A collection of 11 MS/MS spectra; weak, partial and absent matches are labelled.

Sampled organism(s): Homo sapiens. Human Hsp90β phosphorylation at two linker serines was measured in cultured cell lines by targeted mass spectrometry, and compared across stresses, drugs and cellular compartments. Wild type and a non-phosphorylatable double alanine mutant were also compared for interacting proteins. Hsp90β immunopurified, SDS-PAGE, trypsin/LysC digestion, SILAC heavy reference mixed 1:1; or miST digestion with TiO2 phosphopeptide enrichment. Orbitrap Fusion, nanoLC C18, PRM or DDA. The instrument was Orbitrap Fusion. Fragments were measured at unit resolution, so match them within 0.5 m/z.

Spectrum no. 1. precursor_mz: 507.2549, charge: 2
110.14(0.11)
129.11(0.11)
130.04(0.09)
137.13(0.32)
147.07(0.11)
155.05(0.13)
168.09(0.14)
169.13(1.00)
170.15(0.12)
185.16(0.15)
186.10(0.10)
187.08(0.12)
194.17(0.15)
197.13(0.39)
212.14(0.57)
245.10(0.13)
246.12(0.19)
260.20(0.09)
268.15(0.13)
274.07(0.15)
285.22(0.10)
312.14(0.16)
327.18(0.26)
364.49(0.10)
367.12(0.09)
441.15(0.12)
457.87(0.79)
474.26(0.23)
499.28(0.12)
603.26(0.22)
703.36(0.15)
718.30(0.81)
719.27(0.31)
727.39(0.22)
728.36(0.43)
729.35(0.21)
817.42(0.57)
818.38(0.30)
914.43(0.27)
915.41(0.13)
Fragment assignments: [(137.13, "y(1)-H2O+"), (155.05, "y(1)+"), (169.13, "a(2)+"), (194.17, "y(2)-H2O+"), (197.13, "b(2)+"), (212.14, "y(2)+"), (268.15, "a(3)+"), (327.18, "y(3)+"), (457.87, "y(8)++"), (474.26, "y(4)+"), (603.26, "y(5)+"), (718.30, "y(6)+"), (719.27, "y(6)+ M+1"), (817.42, "y(7)+"), (818.38, "y(7)+ M+1"), (914.43, "y(8)+"), (915.41, "y(8)+ M+1")]
Matches:
#1 VPVDEFDGK[Label:13C(6)15N(2)]: 99%
Source protein: ATP-dependent RNA helicase DDX1 (DDX1, Q92499)
Residues the ladder does not order: none

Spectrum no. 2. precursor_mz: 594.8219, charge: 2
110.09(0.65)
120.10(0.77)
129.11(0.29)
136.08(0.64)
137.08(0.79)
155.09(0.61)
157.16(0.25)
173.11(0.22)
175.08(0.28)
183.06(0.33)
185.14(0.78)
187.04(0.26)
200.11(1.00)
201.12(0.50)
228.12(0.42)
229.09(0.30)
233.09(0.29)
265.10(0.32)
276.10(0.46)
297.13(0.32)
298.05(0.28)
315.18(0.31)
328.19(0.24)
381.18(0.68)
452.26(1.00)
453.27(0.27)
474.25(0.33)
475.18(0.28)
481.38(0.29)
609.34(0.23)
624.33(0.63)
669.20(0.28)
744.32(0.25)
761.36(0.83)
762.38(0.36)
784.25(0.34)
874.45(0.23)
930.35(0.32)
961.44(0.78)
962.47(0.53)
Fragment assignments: [(110.09, "immonium H"), (185.14, "y(1)+"), (200.11, "a(2)+"), (228.12, "b(2)+"), (297.13, "b(3)-H2O+"), (315.18, "b(3)+"), (381.18, "y(7)++"), (452.26, "y(4)+"), (453.27, "y(4)+ M+1"), (481.38, "y(9)++"), (624.33, "y(6)+"), (744.32, "y(7)-NH3+"), (761.36, "y(7)+"), (762.38, "y(7)+ M+1"), (874.45, "y(8)+"), (961.44, "y(9)+"), (962.47, "y(9)+ M+1")]
Matches:
#1 NISLHGDGPLR[Label:13C(6)15N(4)]: 99%
Source protein: Proline-, glutamic acid- and leucine-rich protein 1 (PELP1, Q8IZL8)
Residues the ladder does not order: N1-I2, G6-D7, G8-L10

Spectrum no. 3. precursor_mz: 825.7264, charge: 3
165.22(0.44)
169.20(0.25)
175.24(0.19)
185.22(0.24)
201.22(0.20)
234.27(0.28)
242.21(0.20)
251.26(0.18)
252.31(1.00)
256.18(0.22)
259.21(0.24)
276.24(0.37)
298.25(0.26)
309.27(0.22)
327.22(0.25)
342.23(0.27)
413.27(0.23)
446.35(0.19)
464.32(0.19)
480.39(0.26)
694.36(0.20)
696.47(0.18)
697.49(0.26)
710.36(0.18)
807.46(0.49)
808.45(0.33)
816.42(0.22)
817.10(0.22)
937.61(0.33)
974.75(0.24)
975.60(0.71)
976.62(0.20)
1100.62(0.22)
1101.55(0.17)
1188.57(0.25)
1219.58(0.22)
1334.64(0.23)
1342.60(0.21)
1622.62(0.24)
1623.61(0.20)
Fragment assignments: none
Matches: unassigned

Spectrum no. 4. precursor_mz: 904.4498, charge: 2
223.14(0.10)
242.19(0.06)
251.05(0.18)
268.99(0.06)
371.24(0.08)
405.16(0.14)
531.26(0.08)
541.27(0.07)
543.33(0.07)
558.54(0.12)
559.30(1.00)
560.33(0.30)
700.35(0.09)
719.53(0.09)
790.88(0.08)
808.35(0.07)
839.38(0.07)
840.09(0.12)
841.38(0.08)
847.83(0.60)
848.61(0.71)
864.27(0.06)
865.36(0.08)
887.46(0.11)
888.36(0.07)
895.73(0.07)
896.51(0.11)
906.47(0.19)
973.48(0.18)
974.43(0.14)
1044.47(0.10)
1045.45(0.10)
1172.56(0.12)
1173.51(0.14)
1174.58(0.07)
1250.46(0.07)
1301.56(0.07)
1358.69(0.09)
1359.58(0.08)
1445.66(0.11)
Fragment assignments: none
Matches: no peptide assigned

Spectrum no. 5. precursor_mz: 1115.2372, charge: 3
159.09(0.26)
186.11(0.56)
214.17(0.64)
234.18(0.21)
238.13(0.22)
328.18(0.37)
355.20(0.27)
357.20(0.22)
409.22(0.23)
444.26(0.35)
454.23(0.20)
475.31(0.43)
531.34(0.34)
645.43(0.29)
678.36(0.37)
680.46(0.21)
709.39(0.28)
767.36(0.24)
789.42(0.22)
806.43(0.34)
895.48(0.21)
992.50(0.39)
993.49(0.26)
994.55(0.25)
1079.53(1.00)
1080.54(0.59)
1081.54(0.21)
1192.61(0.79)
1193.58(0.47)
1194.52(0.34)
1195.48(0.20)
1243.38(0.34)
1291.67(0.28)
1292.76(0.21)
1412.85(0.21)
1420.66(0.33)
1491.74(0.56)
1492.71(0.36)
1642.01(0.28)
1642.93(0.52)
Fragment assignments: [(159.09, "immonium W"), (186.11, "a(2)+"), (214.17, "b(2)+"), (238.13, "y(2)-H2O+ or b(4)++"), (328.18, "b(3)+"), (357.20, "y(3)+"), (444.26, "y(4)+"), (475.31, "b(4)+"), (531.34, "y(5)+"), (678.36, "y(6)+"), (789.42, "y(7)-NH3+"), (806.43, "y(7)+"), (992.50, "y(8)+"), (993.49, "y(8)+ M+1"), (1079.53, "y(9)+"), (1080.54, "y(9)+ M+1"), (1192.61, "y(10)+"), (1193.58, "y(10)+ M+1"), (1243.38, "y(22)++"), (1291.67, "y(11)+"), (1292.76, "y(11)+ M+1"), (1420.66, "y(12)+"), (1491.74, "y(13)+"), (1492.71, "y(13)+ M+1")]
Matches:
#1 NVNFFTK[Label:13C(6)15N(2)]PPIGTWDQVAEVLSWQFSSTTK[Label:13C(6)15N(2)]: 99%
Source protein: Signal transducer and activator of transcription 3 (STAT3, P40763)
Residues the ladder does not order: N1-V2, F5-K7, P8-V16, T27-K29

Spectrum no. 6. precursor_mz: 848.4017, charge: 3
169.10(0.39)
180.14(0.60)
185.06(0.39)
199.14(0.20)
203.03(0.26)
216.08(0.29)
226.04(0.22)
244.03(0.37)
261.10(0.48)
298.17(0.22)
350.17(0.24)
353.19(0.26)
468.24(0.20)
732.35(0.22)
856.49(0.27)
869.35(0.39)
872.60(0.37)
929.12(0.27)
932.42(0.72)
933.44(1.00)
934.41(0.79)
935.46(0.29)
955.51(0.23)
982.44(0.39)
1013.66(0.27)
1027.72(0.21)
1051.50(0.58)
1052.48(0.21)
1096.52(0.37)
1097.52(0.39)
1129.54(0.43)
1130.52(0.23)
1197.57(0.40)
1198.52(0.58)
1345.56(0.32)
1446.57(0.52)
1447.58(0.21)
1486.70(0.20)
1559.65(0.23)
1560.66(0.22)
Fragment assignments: none
Matches: none found

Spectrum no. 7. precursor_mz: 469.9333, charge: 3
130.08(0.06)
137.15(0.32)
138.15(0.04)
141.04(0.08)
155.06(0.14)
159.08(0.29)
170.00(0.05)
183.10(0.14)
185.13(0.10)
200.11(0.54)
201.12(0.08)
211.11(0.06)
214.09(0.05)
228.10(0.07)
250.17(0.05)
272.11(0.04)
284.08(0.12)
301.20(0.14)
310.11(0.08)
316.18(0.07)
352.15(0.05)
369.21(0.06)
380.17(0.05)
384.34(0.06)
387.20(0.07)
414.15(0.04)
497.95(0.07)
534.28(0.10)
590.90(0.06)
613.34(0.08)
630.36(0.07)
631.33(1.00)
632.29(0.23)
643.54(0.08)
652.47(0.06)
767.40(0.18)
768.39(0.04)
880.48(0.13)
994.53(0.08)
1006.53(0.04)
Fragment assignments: [(159.08, "immonium W"), (185.13, "y(1)+"), (200.11, "a(2)+"), (211.11, "b(2)-NH3+"), (228.10, "b(2)+"), (316.18, "y(5)++"), (369.21, "y(3)-H2O+"), (380.17, "b(6)-H2O++"), (384.34, "y(6)++"), (387.20, "y(3)+"), (414.15, "b(3)+"), (497.95, "y(8)++"), (534.28, "y(4)+"), (590.90, "y(9)++"), (613.34, "y(5)-H2O+ or a(5)+"), (631.33, "y(5)+"), (632.29, "y(5)+ M+1"), (767.40, "y(6)+"), (768.39, "y(6)+ M+1"), (880.48, "y(7)+"), (994.53, "y(8)+")]
Matches:
#1 NLWNLK[Label:13C(6)15N(2)]PFTTR[Label:13C(6)15N(4)]: 99%
Source protein: Signal transducer and activator of transcription 5A (STAT5A, P42229)
Residues the ladder does not order: N1-L2

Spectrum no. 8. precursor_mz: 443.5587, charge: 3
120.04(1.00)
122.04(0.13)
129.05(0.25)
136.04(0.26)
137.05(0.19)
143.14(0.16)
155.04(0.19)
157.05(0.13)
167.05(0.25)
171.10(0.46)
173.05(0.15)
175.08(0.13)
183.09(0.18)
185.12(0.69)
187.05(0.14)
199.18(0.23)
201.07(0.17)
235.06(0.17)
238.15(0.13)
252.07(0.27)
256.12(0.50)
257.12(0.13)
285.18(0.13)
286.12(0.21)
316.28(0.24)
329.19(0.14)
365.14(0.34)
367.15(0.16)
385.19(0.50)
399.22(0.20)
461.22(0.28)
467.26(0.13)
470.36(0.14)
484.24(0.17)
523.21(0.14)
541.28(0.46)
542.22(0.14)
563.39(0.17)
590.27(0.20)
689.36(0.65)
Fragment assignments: [(120.04, "immonium F"), (167.05, "y(1)-H2O+"), (183.09, "b(3)++"), (185.12, "y(1)+"), (238.15, "y(2)-H2O+"), (256.12, "y(2)+"), (365.14, "b(3)+"), (367.15, "y(3)-H2O+"), (385.19, "y(3)+"), (467.26, "y(4)-NH3+"), (484.24, "y(4)+"), (541.28, "y(5)+"), (542.22, "y(5)+ M+1")]
Matches:
#1 LNHFFEGVEAR[Label:13C(6)15N(4)]: 99%
Source protein: Exocyst complex component 1 (EXOC1, Q9NV70)
Residues the ladder does not order: L1-H3, F4-E6

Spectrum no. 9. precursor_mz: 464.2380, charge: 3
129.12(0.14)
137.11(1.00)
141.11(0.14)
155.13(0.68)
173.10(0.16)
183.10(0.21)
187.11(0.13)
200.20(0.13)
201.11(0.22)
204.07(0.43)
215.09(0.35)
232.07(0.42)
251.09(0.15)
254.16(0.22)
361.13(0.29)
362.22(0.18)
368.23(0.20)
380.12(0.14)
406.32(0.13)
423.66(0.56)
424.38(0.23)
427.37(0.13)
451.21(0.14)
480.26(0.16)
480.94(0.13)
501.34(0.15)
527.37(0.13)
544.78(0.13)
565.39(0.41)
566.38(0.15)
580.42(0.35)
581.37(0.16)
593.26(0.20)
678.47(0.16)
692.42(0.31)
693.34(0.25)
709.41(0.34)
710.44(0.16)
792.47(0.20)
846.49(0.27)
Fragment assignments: [(137.11, "y(1)-H2O+"), (155.13, "y(1)+"), (204.07, "a(2)+"), (232.07, "b(2)+"), (254.16, "y(2)+"), (368.23, "y(3)+"), (423.66, "y(7)++"), (480.26, "y(8)++"), (544.78, "y(9)++"), (580.42, "y(10)++"), (581.37, "y(5)+"), (709.41, "y(6)+"), (710.44, "y(6)+ M+1"), (846.49, "y(7)+")]
Matches:
#1 AC[Carbamidomethyl]AELHQNVNVK[Label:13C(6)15N(2)]: 99%
Source protein: Vacuolar protein sorting-associated protein 35 (VPS35, Q96QK1)
Residues the ladder does not order: A1-C2, N8-V9

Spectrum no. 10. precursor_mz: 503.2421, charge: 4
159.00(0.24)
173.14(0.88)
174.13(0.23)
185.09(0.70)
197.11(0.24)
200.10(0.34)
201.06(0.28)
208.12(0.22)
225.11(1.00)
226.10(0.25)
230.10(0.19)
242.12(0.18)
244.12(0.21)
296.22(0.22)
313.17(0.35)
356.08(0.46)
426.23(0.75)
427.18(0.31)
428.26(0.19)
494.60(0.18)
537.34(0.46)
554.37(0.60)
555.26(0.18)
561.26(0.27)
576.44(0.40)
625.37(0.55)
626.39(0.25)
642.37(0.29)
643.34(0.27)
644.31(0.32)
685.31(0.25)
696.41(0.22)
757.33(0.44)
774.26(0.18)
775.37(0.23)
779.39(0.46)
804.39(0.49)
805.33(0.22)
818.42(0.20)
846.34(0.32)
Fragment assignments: [(185.09, "y(1)+"), (197.11, "a(2)+"), (225.11, "b(2)+"), (296.22, "y(2)-NH3+"), (313.17, "y(2)+"), (356.08, "b(3)+"), (426.23, "y(3)+"), (494.60, "y(8)++"), (554.37, "y(4)+"), (555.26, "y(4)+ M+1"), (576.44, "b(10)++"), (625.37, "y(5)+"), (626.39, "y(5)+ M+1"), (685.31, "b(6)+"), (696.41, "y(6)+")]
Matches:
#1 SHMAEESK[Label:13C(6)15N(2)]NEYAAQLQR[Label:13C(6)15N(4)]: 99%
Source protein: Cdc42-interacting protein 4 (TRIP10, Q15642)
Residues the ladder does not order: S1-H2, A4-E6, S7-N9

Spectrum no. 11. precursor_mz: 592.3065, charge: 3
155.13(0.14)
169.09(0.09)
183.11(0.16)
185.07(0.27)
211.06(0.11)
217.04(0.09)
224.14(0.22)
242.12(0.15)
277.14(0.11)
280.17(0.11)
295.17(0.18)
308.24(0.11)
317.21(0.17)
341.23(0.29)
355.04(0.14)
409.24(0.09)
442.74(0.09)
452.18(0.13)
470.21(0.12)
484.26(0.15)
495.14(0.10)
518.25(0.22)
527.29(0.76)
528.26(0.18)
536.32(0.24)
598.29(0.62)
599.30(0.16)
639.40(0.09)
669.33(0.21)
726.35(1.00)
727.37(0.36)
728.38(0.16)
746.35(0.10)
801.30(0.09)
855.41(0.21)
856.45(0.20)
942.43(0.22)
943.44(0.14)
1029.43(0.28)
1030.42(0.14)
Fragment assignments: [(185.07, "y(1)+"), (224.14, "b(2)+"), (277.14, "b(3)-H2O+"), (295.17, "b(3)+"), (317.21, "b(7)++"), (341.23, "y(3)+"), (470.21, "y(4)+"), (518.25, "b(6)-H2O+"), (527.29, "y(5)+"), (528.26, "y(5)+ M+1"), (536.32, "b(6)+"), (598.29, "y(6)+"), (599.30, "y(6)+ M+1"), (669.33, "y(7)+"), (726.35, "y(8)+"), (727.37, "y(8)+ M+1"), (746.35, "b(8)+ or b(17)++"), (855.41, "y(9)+"), (942.43, "y(10)+"), (943.44, "y(10)+ M+1"), (1029.43, "y(11)+"), (1030.42, "y(11)+ M+1")]
Matches:
#1 SK[Label:13C(6)15N(2)]APGSPLSSEGAAGEGVR[Label:13C(6)15N(4)]: 99%
Source protein: CapZ-interacting protein (RCSD1, Q6JBY9)
Residues the ladder does not order: S1-K2, P4-S6, G17-V18